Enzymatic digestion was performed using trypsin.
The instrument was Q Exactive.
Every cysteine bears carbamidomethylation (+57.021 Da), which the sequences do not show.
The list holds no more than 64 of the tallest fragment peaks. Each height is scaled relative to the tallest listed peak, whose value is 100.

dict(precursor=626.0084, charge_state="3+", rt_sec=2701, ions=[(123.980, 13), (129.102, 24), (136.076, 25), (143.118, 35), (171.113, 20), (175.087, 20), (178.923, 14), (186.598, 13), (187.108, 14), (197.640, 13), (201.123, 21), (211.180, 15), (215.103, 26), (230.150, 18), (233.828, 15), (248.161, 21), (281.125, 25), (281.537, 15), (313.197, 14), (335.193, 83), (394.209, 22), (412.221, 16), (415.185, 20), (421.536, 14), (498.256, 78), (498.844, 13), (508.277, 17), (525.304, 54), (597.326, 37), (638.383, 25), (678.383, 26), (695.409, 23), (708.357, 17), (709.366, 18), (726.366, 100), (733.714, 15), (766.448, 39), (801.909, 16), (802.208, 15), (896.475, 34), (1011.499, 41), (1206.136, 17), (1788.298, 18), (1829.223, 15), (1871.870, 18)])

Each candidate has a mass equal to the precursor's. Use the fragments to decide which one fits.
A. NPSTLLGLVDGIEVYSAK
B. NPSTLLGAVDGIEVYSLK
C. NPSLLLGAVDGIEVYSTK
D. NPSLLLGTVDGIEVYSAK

Best fit: C
For the b and y ions, the match counts are 1 for A, 1 for B, 12 for C and 4 for D.

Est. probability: 0.99
Interpreted peaks: 248.161 y2 +TK, 335.193 y3 +S, 498.256 y4 +Y, 597.326 y5 +V, 726.366 y6 +E, 896.475 y8 +GI, 1011.499 y9 +D, 412.221 b4, 525.304 b5 +L, 638.383 b6 +L, 695.409 b7 +G, 766.448 b8 +A, 129.102 y1-H2O, 230.150 y2-H2O, 708.357 y6-H2O, 281.125 b3-H2O, 394.209 b4-H2O, 508.277 b5-NH3, 678.383 b7-NH3, 143.118 internal LG-CO, 171.113 internal LG, 187.108 internal VD-CO, 201.123 internal SL, 215.103 internal VD, 415.185 internal DGIE, 136.076 imm(Y)